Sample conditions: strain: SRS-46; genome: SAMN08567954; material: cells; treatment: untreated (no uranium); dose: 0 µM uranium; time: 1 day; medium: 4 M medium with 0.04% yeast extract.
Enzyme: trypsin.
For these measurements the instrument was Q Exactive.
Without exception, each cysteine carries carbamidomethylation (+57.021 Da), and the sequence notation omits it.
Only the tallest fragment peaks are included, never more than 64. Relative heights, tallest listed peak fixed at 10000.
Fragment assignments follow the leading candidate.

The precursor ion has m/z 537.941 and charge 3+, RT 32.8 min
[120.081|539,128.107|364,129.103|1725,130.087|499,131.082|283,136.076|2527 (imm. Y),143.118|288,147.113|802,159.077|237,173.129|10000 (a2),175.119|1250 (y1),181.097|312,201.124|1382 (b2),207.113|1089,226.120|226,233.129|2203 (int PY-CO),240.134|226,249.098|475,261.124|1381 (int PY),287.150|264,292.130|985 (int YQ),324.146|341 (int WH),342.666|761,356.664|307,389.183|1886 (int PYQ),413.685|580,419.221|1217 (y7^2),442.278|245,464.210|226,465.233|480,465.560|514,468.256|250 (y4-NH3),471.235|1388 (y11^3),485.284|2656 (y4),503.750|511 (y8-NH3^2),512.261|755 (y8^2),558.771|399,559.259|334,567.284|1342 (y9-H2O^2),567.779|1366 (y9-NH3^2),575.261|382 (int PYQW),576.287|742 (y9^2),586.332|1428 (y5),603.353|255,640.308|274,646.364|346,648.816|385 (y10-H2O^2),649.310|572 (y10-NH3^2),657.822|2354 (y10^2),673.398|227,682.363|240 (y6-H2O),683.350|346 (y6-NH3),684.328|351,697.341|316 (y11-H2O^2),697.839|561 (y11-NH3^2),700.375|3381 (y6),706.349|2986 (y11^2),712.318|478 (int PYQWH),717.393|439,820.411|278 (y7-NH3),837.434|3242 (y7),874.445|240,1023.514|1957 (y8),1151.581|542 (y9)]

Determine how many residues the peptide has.
It contains 13 residues.

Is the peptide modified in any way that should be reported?
Nope.

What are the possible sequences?
SLPYQWHNTPNVR
Probability: 99%